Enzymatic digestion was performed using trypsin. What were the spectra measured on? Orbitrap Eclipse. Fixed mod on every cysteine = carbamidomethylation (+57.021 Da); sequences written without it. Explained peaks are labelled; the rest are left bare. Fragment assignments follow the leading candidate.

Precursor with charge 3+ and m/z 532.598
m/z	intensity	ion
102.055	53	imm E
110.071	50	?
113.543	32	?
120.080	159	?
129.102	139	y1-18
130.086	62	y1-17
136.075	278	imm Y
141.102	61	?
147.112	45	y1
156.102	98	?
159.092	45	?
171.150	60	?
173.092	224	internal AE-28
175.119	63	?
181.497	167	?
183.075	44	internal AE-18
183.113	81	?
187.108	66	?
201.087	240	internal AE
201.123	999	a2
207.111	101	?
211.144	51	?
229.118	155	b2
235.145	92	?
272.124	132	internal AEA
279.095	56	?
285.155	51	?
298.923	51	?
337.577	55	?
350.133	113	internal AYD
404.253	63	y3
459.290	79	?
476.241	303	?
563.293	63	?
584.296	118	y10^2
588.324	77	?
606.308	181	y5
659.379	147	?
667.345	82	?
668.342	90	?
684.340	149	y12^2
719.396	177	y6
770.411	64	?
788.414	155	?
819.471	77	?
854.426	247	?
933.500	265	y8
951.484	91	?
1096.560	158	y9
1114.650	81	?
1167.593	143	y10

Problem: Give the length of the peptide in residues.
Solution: A total of 14 residues.

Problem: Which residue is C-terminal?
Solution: Lysine, written K.

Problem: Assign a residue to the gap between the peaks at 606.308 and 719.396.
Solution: Measured gap 113.088 versus residue mass 113.084: a match to leucine or isoleucine (L/I).

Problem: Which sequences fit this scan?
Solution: DIAEAYDVLSDKEK (confident, 99%)

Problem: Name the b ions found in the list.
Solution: b2.

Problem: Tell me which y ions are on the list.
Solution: y1, y3, y5, y6, y8, y9, y10 and y12.

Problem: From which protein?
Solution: Heat shock protein 40, putative (TGME49_265310, A0A125YIC6), residues 51 to 64.